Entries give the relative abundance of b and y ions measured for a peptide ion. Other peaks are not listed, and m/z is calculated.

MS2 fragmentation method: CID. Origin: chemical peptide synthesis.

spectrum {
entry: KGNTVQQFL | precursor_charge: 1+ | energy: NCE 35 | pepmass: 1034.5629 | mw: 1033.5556
              m/e RelativeIntensity               ion
           300.17                 1                b3
           401.21                 2                b4
           407.23                 2                y3
           500.28                27                b5
           535.29                 4                y4
           628.34                28                b6
           634.36                 1                y5
           735.40                 2                y6
           756.40                42                b7
           849.45                 1                y7
           903.47               100                b8
           906.47                11                y8
}

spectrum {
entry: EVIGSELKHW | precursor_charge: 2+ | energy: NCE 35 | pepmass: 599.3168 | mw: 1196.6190
              m/e RelativeIntensity               ion
           205.10                 9                y1
           229.12                14                b2
           342.16                25                y2
           342.20                25                b3
           399.22                 2                b4
           400.21                 2              y6++
           428.72                13              y7++
           428.74                13              b8++
           470.25                 8                y3
           485.26               100              y8++
           497.27                16              b9++
           534.80                11              y9++
           583.34                12                y4
           615.30                 2                b6
           712.38                11                y5
           728.38                 6                b7
           799.41                14                y6
           856.43                56                y7
           856.48                56                b8
           969.52                25                y8
           993.54                 6                b9
          1068.58                 1                y9
}

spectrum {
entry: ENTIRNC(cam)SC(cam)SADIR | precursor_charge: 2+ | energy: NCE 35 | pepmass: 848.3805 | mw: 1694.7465
              m/e RelativeIntensity               ion
           244.09                 1                b2
           288.20                47                y2
           345.14                 1                b3
           403.23                 1                y3
           458.22                 1                b4
           474.27                 1                y4
           488.22                 1              b8++
           541.72                 1              y9++
           561.30                 1                y5
           568.23                 1              b9++
           614.33                 2                b5
           619.77                 1             y10++
           647.27                 1             b11++
           676.31                 2             y11++
           704.78                 1             b12++
           721.33                 1                y6
           726.84                 1             y12++
           728.37                 1                b6
           808.36                 3                y7
           888.40                 1                b7
           968.39                 3                y8
           975.43                 1                b8
          1082.44                 5                y9
          1135.46                 1                b9
          1222.49                 2               b10
          1238.54                 1               y10
          1293.53                 2               b11
          1408.56               100               b12
          1452.67                 1               y12
          1521.64                 3               b13
}

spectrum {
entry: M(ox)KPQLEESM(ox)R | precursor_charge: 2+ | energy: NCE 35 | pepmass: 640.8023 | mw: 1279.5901
              m/e RelativeIntensity               ion
           276.14                16                b2
           322.15                 1                y2
           372.19                 1              b6++
           373.19                 1                b3
           409.19                 5                y3
           480.23                 1              b8++
           501.25                 1                b4
           503.24                17              y8++
           538.23                 7                y4
           553.75                 1              b9++
           567.28                 2              y9++
           614.33                 4                b5
           667.27                 6                y5
           743.38                 4                b6
           780.36                 6                y6
           872.42                 5                b7
           908.41                 2                y7
           959.45                 1                b8
          1005.47               100                y8
          1106.49                 1                b9
          1133.56                 1                y9
}

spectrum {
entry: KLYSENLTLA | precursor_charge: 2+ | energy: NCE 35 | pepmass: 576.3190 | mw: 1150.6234
              m/e RelativeIntensity               ion
           203.14                19                y2
           242.19                 4                b2
           304.19                 9                y3
           311.17                 1              b5++
           368.19                 1              b6++
           405.25                13                b3
           417.27                 6                y4
           424.73                 3              b7++
           475.25                23              b8++
           492.28                 3                b4
           531.31                 7                y5
           531.80               100              b9++
           621.32                 8                b5
           660.36                 1                y6
           735.37                 6                b6
           747.39                 9                y7
           848.45                30                b7
           910.45                 4                y8
           949.50                80                b8
          1023.54                 1                y9
          1062.58                 4                b9
}

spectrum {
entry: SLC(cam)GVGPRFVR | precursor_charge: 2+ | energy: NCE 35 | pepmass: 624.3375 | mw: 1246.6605
              m/e RelativeIntensity               ion
           175.12                 5                y1
           201.12                 9                b2
           274.19                 7                y2
           337.71                 3              y5++
           361.15                 7                b3
           366.22                12              y6++
           414.21                 3              b8++
           415.75                13              y7++
           418.18                10                b4
           421.26                19                y3
           444.26                28              y8++
           487.75                 2              b9++
           517.24                10                b5
           524.28                39              y9++
           537.28                 4             b10++
           574.27                 8                b6
           577.36                 8                y4
           580.82                15             y10++
           671.32                27                b7
           674.41                 9                y5
           731.43                21                y6
           827.42                30                b8
           830.50                 3                y7
           887.52                 8                y8
           974.49                11                b9
          1047.55                 6                y9
          1073.56               100               b10
}

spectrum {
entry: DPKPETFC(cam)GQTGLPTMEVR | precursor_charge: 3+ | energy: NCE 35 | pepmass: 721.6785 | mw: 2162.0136
              m/e RelativeIntensity               ion
           213.09                 1                b2
           274.19                 5                y2
           284.14                 1              b5++
           318.16                 1              y5++
           341.18                 6                b3
           366.69                22              y6++
           403.23                 3                y3
           408.20                 1              b7++
           423.23                 1              y7++
           438.23                 2                b4
           451.74                 1              y8++
           488.22                 6              b8++
           502.27                 3              y9++
           516.73                 3              b9++
           534.27                 4                y4
           567.28                 3                b5
           580.76                 9             b10++
           631.28                21             b11++
           635.32                10                y5
           659.79                11             b12++
           668.33                 7                b6
           674.82                 7             y12++
           716.33                 1             b13++
           732.37               100                y6
           748.36                 2             y13++
           798.88                 4             y14++
           815.38                 8             b15++
           815.39                 8                b7
           845.45                 9                y7
           863.40                 1             y15++
           880.90                 4             b16++
           902.48                33                y8
           911.93                 4             y16++
           945.42                 9             b17++
           975.42                 6                b8
           994.96                 2             b18++
          1003.52                13                y9
          1024.50                 1             y18++
          1032.45                 2                b9
          1131.58                 1               y10
          1160.50                 3               b10
          1188.60                 2               y11
          1261.55                 1               b11
          1318.57                 1               b12
          1431.66                 5               b13
}

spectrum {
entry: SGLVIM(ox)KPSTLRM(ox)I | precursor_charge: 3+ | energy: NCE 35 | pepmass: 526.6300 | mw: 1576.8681
              m/e RelativeIntensity               ion
           258.14                14                b3
           274.66                 1              y4++
           279.14                 1                y2
           325.19                 1              y5++
           357.21                12                b4
           373.22                 1              b7++
           417.23                 1              y7++
           421.74                 1              b8++
           435.24                 1                y3
           465.26                 1              b9++
           470.30                 3                b5
           481.28                 3              y8++
           548.32                 1                y4
           572.33                 1             b11++
           611.34               100             y10++
           617.33                 1                b6
           649.37                 1                y5
           650.38                 1             b12++
           660.87                42             y11++
           717.41                 3             y12++
           723.89                 1             b13++
           736.40                 1                y6
           745.43                 1                b7
           745.93                 1             y13++
           833.45                 1                y7
           842.48                 1                b8
           929.51                 1                b9
           961.55                 1                y8
          1030.56                 1               b10
          1108.59                 1                y9
}

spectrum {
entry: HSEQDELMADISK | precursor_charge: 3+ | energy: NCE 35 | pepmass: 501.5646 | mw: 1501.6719
              m/e RelativeIntensity               ion
           147.11                 2                y1
           174.12                 1              y3++
           225.10                 2                b2
           231.63                 1              y4++
           234.14                 5                y2
           241.60                 3              b4++
           267.15                 1              y5++
           299.12                 7              b5++
           332.67                25              y6++
           347.23                 4                y3
           354.14                 8                b3
           363.64                31              b6++
           389.21                34              y7++
           420.18                57              b7++
           453.73                 3              y8++
           462.26                17                y4
           482.20                30                b4
           485.70                46              b8++
           511.25                 1              y9++
           521.22                13              b9++
           533.29                67                y5
           575.28                 5             y10++
           578.73                 2             b10++
           597.23                10                b5
           635.27                10             b11++
           664.33               100                y6
           678.79                 8             b12++
           683.31                 1             y12++
           726.27                68                b6
           777.42                30                y7
           839.35                38                b7
           906.46                 3                y8
           970.39                 1                b8
          1021.49                 1                y9
          1041.43                 1                b9
          1156.46                 1               b10
}

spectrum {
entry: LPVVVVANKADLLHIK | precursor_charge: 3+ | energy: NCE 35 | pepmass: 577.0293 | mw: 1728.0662
              m/e RelativeIntensity               ion
           199.13                 3              y3++
           211.14                 8                b2
           260.20                 3                y2
           310.21                 6                b3
           312.22                 2              y5++
           369.73                 2              y6++
           397.26                 4                y3
           405.25                 5              y7++
           409.28                 9                b4
           469.30                 4              y8++
           496.32                 3             b10++
           508.35                 8                b5
           510.34                 8                y4
           526.32                 7              y9++
           553.83                 8             b11++
           561.84                15             y10++
           607.42                 4                b6
           610.37                 2             b12++
           611.37                28             y11++
           623.42                10                y5
           660.90                69             y12++
           678.45                 5                b7
           710.44                89             y13++
           735.45                14             b14++
           738.45                11                y6
           759.97               100             y14++
           791.99                 4             b15++
           792.50                 8                b8
           808.50                45             y15++
           809.49                19                y7
           920.59                 1                b9
           937.58                 1                y8
           991.63                 1               b10
          1051.63                 1                y9
          1106.66                 1               b11
          1122.66                 1               y10
          1219.74                 1               b12
          1221.73                 1               y11
          1320.80                 1               y12
          1332.82                 1               b13
}

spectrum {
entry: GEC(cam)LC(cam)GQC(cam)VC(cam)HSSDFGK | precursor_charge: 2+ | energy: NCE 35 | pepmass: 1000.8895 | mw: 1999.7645
              m/e RelativeIntensity               ion
           347.10                13                b3
           351.20                42                y3
           460.19                 7                b4
           466.23                 9                y4
           469.20                 1              y8++
           553.26                18                y5
           598.74                 1             y10++
           620.22                10                b5
           640.29                44                y6
           677.24                 3                b6
           691.28                 5             y12++
           768.28                 1             b13++
           771.30                33             y13++
           777.35                47                y7
           805.30                10                b7
           825.79                 6             b14++
           827.84                33             y14++
           899.33                34             b15++
           907.86                94             y15++
           927.84                 9             b16++
           937.38               100                y8
           965.33                11                b8
           972.38                 3             y16++
          1036.45                31                y9
          1064.40                14                b9
          1196.48                69               y10
          1224.43                 9               b10
          1324.54                11               y11
          1361.49                48               b11
          1381.56                86               y12
          1448.52                24               b12
          1535.55                13               b13
          1541.59                41               y13
          1650.58                74               b14
          1654.68                 7               y14
          1797.64                19               b15
          1814.71                 1               y15
          1854.67                 5               b16
}